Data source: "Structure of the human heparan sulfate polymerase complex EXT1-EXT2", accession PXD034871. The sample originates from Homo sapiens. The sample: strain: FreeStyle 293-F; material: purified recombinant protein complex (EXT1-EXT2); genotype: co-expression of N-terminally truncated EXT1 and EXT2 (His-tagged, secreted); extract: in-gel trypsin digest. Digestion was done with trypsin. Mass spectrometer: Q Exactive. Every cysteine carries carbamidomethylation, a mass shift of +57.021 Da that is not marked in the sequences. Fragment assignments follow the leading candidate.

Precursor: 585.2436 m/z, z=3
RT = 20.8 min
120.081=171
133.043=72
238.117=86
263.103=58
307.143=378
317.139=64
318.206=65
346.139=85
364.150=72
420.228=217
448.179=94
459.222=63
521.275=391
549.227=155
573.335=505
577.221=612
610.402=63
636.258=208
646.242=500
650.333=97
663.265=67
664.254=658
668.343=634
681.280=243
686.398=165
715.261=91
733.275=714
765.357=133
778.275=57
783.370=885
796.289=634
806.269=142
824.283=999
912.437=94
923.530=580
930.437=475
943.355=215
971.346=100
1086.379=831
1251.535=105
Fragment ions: 120.08: F immonium, 133.04: a1+, 263.10: internal FD, 307.14: y2+, 317.14: b2+, 346.14: internal DFT-H2O, 364.15: internal DFT, 420.23: y3+, 448.18: b3+, 521.28: y4+, 549.23: a4+, 577.22: b4+, 636.26: a5+, 646.24: b5-H2O+, 650.33: y5-H2O+, 664.25: b5+, 668.34: y5+, 765.36: y6-H2O+, 783.37: y6+, 796.29: a6+, 806.27: b6-H2O+, 824.28: b6+, 930.44: y7+, 943.36: a7+, 971.35: b7+, 1086.38: b8+
Plausible peptides:
1. CRMESCFDFTLCK, 99%
Mods: only the fixed ones
Calculated monoisotopic mass: 1752.7092 Da
Precursor error: -0.1 ppm
Explained intensity: 75%
Protein's organism: Homo sapiens
Precursor neutral mass: 1752.709 Da